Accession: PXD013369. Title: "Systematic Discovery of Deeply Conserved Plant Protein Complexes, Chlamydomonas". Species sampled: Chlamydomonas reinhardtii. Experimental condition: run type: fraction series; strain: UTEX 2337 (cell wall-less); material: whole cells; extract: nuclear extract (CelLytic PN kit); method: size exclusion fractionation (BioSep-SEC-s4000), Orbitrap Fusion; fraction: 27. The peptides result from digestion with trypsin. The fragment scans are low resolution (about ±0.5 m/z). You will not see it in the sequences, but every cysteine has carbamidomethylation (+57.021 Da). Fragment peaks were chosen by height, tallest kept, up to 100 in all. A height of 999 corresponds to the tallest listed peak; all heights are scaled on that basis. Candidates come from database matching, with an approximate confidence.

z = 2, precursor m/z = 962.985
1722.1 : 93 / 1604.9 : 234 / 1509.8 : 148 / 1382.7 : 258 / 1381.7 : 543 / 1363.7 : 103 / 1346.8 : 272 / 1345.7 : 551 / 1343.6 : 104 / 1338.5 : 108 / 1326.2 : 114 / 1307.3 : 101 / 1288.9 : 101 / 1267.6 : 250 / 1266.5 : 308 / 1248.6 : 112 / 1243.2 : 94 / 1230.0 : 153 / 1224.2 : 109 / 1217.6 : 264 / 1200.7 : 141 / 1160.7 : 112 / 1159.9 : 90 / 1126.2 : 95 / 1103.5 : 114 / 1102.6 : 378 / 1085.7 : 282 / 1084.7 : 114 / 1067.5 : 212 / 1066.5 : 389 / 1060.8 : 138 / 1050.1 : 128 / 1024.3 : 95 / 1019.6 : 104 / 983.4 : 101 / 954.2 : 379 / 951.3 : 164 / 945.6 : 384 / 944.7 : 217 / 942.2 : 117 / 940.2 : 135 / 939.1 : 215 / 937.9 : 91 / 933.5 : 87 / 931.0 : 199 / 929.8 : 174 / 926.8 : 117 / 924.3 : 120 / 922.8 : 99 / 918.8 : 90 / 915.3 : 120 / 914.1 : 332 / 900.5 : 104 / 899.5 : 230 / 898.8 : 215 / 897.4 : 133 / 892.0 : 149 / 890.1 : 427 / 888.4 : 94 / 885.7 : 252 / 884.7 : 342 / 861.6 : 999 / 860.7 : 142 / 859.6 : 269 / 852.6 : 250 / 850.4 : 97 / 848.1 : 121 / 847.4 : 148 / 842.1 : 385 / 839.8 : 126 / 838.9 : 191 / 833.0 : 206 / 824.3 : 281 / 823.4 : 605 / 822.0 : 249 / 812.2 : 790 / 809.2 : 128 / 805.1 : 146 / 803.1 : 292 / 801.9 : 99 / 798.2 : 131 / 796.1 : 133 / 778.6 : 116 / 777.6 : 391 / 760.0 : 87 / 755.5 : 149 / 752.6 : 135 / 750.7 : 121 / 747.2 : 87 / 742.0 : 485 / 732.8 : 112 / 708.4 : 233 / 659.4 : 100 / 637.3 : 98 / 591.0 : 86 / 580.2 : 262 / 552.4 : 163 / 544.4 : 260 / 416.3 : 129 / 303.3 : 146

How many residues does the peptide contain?
It has 18 residues.

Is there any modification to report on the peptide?
No modifications to list.

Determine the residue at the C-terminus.
Lysine, i.e. K.

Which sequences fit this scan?
LEEAHGADQDTVDKIVGK
Confidence: 99%
Other candidates: none

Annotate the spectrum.
303.3 y3
416.3 y4
544.4 y5
580.2 b5
637.3 b6
659.4 y6
708.4 b7
742.0 y14^2
777.6 y15^2
812.2 b15^2
823.4 b8
824.3 b8 isotope
842.1 y16^2
859.6 y8
860.7 y8 isotope
861.6 b16^2
890.1 b17^2
933.5 b9-H2O
951.3 b9
954.2 precursor-H2O^2
1066.5 b10
1067.5 b10 isotope
1102.6 y10
1103.5 y10 isotope
1217.6 y11
1248.6 b12-H2O
1266.5 b12
1267.6 b12 isotope
1345.7 y13
1346.8 y13 isotope
1381.7 b13
1382.7 b13 isotope
1509.8 b14

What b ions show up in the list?
b5, b6, b7, b8, b9, b10, b12, b13, b14, b15, b16 and b17.

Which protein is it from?
PRP1 splicing factor N-terminal domain-containing protein (CHLRE_14g633650v5, A0A2K3CYX5), residues 470 to 487.

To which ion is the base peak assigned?
The ion b16^2 gives the peak at m/z 861.6; it corresponds to the first 16 residues (LEEAHGADQDTVDKIV), charge 2+.

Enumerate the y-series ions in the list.
y3, y4, y5, y6, y8, y10, y11, y13, y14, y15 and y16.